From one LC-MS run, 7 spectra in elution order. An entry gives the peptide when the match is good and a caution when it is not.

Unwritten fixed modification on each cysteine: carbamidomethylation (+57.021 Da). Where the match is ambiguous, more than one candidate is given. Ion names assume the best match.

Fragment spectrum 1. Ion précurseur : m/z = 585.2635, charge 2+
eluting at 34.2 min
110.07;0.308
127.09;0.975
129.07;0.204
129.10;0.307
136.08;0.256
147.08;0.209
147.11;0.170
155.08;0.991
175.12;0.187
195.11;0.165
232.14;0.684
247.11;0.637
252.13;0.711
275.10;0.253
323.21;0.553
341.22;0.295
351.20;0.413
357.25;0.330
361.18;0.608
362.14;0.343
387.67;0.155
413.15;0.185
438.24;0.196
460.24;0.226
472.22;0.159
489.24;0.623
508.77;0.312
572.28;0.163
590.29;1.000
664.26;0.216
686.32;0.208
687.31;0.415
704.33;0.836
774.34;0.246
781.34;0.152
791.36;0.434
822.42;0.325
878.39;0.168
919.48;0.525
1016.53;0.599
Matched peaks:
175.12  y1
232.14  y2
361.18  y3
489.24  y4
590.29  y5
704.33  y6
791.36  y7
878.39  y8
472.22  y4-NH3
572.28  y5-H2O
686.32  y6-H2O
687.31  y6-NH3
774.34  y7-NH3
387.67  y7-NH3^2
275.10  b2-NH3
362.14  b3-NH3
664.26  b6-NH3
136.08  immonium Y
ID: QYSSNTQQ(+0.98)GR (confidence 0.98)
Error: +1.3 ppm; Explained intensity: 44%

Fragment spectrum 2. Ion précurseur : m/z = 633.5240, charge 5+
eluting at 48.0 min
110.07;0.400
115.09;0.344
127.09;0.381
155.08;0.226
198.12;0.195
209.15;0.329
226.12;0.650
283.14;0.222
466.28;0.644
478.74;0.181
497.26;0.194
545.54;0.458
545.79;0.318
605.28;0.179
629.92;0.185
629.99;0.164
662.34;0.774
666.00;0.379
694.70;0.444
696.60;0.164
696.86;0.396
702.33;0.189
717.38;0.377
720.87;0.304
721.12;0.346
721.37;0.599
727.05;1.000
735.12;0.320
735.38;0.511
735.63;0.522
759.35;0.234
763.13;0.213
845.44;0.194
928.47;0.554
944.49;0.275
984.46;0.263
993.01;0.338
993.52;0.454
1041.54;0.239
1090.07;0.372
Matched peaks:
466.28  y4
717.38  y7
845.44  y8
944.49  y18^2
629.99  y18^3
993.01  y19^2
662.34  y19^3
1041.54  y20^2
694.70  y20^3
1090.07  y21^2
727.05  y21^3
928.47  y27^3
226.12  b2
283.14  b3
984.46  b10
666.00  b20^3
478.74  y9-NH3^2
198.12  a2
629.92  precursor-NH3^5
127.09  internal GP-CO
155.08  internal GP
605.28  internal PQQGGH
110.07  immonium H
993.52  y19^2+i
ID: PQGPPQQGGHPPPPQGRPQGPPQQGGHPRPP isolated at M+1 (confidence 0.90)
Explained intensity: 63%; Taxon: Homo sapiens

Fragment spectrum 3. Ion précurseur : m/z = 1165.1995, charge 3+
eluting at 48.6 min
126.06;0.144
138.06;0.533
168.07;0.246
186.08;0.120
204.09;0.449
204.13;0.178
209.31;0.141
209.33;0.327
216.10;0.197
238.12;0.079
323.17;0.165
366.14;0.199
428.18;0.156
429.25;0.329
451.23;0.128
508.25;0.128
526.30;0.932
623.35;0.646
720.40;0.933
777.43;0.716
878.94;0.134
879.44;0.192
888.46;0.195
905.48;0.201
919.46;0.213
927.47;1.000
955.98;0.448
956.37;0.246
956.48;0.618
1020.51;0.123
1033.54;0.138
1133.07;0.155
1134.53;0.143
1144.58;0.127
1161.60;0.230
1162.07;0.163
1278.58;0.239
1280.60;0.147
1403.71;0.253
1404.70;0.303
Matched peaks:
204.13  y2
429.25  y4
526.30  y5
623.35  y6
720.40  y7
777.43  y8
905.48  y9
1033.54  y10
1161.60  y11
1403.71  y14
878.94  y17^2
927.47  y18^2
955.98  y19^2
216.10  b2
888.46  y9-NH3
1144.58  y11-NH3
323.17  internal PPQ
428.18  internal PSAGD
451.23  internal PPQQ
508.25  internal PQQGP
879.44  y17^2+i
956.48  y19^2+i
ID: SQPSAGDGNQDDGPQQGPPQQGGQQQQGPPPPQGK isolated at M+1 (confidence 0.85); or anything else (confidence 0.15)
Explained intensity: 67%

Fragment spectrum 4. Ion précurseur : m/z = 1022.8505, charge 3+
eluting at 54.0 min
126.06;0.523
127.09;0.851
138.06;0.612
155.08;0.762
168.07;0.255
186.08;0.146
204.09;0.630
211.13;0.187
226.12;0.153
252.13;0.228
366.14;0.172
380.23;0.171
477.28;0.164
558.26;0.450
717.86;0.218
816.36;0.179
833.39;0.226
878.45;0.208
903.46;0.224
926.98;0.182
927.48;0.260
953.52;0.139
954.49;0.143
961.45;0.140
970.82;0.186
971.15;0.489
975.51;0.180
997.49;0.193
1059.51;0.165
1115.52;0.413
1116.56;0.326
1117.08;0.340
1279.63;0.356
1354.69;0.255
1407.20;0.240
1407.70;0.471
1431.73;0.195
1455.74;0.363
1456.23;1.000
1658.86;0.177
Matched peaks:
927.48  y18^2
1117.08  y22^2
155.08  b2
252.13  b3
1059.51  b11
1407.70  b15
127.09  a2
380.23  internal PPGK
477.28  internal PPPGK
ID: GPPPQGGN(+0.98)KPQGPPPPGKPQGPPPQGDNKSR (confidence 0.35); or GPPPQ(+0.98)GGNKPQGPPPPGKPQGPPPQGDNKSR (confidence 0.20); or anything else (confidence 0.45)

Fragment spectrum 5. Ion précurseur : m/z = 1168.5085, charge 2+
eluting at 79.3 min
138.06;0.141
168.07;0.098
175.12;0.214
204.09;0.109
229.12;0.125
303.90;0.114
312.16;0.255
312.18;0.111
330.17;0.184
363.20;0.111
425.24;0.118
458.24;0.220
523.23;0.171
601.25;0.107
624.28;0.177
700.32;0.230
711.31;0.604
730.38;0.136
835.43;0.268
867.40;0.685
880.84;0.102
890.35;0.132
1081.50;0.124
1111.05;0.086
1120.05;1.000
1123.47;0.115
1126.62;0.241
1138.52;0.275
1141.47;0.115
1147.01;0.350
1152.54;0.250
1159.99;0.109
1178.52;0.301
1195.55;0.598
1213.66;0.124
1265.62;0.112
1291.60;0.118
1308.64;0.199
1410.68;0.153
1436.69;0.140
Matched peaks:
175.12  y1
363.20  y3
523.23  y4
624.28  y5
711.31  y6
867.40  y8
1081.50  y10
1138.52  y11
1195.55  y12
1308.64  y13
1436.69  y14
1141.47  b12
1178.52  y12-NH3
1291.60  y13-NH3
1123.47  b12-H2O
1159.99  precursor-NH3^2
ID: YGGGFGGGSCQLGGGR(+0.98)GVSTCSTR (confidence 0.90)
Error: -1.9 ppm; Explained intensity: 46%; Taxon: Homo sapiens

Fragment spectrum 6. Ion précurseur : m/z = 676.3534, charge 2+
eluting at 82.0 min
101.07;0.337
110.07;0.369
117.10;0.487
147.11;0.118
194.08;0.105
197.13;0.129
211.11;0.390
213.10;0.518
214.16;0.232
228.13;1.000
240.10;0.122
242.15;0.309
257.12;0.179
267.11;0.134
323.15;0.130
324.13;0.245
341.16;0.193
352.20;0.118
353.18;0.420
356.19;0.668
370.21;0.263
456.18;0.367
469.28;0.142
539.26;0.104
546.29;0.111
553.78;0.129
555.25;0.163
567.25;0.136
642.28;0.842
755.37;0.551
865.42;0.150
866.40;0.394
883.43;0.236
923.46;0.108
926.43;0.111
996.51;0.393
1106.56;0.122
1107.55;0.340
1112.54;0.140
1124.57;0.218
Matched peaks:
213.10  y2
341.16  y3
456.18  y4
555.25  y5
642.28  y6
755.37  y7
883.43  y8
996.51  y9
1124.57  y10
228.13  b2
356.19  b3
469.28  b4
323.15  y3-H2O
324.13  y3-NH3
865.42  y8-H2O
866.40  y8-NH3
1106.56  y10-H2O
1107.55  y10-NH3
553.78  y10-H2O^2
211.11  b2-NH3
214.16  internal QL-CO
242.15  internal QL
257.12  internal QQ
370.21  internal QQL
101.07  immonium Q
110.07  immonium H
ID: VQQLQISVDQHG (confidence 0.99)
Error: +2.3 ppm; Explained intensity: 79%; Taxon: Homo sapiens

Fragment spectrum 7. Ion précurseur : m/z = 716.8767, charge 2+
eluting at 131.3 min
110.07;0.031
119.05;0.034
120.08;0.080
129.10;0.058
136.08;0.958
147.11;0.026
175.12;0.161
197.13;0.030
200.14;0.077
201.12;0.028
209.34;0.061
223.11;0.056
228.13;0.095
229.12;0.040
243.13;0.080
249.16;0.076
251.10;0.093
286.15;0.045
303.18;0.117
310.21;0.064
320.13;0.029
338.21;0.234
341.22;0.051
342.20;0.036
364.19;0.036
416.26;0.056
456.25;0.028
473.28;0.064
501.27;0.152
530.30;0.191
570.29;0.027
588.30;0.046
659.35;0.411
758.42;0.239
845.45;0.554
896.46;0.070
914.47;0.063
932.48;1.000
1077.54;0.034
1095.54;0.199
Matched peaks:
175.12  y1
303.18  y2
416.26  y3
530.30  y4
659.35  y5
758.42  y6
845.45  y7
932.48  y8
1095.54  y9
338.21  b3
501.27  b4
588.30  b5
286.15  y2-NH3
914.47  y8-H2O
1077.54  y9-H2O
570.29  b5-H2O
197.13  a2
310.21  a3
473.28  a4
200.14  internal NI-CO
201.12  internal VE-CO
223.11  internal YS-CO
228.13  internal NI
229.12  internal VE
251.10  internal YS
364.19  internal LYS
456.25  internal VENI
136.08  immonium Y
ID: (-17.03)-QLLYSSVENIQR (confidence 0.99)
Error: +2.1 ppm; Explained intensity: 89%; Taxon: Homo sapiens

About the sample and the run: The sample material stems from Homo sapiens. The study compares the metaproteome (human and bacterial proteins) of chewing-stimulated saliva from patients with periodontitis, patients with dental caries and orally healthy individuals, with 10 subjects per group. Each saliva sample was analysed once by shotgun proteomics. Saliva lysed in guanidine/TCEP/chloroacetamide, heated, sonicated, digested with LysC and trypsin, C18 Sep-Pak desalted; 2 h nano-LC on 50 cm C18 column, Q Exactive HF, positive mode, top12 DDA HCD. The sample: material: stimulated saliva; extract: LysC and trypsin digest; method: nano-LC C18 reversed phase, Q Exactive HF, top12 DDA HCD. The method of fragmentation was HCD.